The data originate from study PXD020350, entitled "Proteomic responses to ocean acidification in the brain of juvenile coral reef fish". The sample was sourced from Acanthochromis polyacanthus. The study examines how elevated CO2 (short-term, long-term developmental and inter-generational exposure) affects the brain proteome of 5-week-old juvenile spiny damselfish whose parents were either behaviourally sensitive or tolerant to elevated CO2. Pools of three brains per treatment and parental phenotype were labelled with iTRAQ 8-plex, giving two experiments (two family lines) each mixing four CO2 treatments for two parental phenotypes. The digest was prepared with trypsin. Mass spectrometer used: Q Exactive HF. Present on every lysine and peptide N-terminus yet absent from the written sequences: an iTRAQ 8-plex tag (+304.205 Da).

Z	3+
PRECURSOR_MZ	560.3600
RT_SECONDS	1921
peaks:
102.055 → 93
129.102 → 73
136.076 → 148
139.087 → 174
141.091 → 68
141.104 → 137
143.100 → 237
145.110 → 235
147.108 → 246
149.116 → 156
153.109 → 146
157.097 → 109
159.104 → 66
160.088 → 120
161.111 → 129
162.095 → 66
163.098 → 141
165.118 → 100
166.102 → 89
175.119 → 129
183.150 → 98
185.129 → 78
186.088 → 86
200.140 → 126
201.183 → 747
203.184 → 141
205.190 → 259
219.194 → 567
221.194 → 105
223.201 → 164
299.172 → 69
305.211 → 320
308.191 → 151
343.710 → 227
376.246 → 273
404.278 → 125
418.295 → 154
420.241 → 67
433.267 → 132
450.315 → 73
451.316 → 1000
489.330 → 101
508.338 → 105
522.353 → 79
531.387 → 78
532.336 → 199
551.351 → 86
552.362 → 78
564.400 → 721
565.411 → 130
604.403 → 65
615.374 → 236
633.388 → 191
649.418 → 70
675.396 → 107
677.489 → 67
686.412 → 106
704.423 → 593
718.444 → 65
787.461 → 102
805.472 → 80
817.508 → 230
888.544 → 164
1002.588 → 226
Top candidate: AGVTALANILK
Confidence in the match: high, 99%
Could also be: none in contention
Modified residues: only the fixed ones
Elemental formula: C62[13C]14H135N19[15N]2O20
Calculated mass: 1678.0603 Da
Precursor error: -1.2 ppm
Matched intensity: 39%
Precursor neutral mass: 1678.058 Da
Residues the ladder does not order: none
Assignments: y1 at 451.32 | y2 at 564.40 | b5 at 704.42 | tag ion at 305.21 | b1 at 376.25 | b4-H2O at 615.37 | b6 at 817.51 | b8 at 1002.59 | b3 at 532.34 | b4 at 633.39 | b7 at 888.54 | b2 at 433.27 | b5-H2O at 686.41 | LAN internal at 299.17 | y3 at 677.49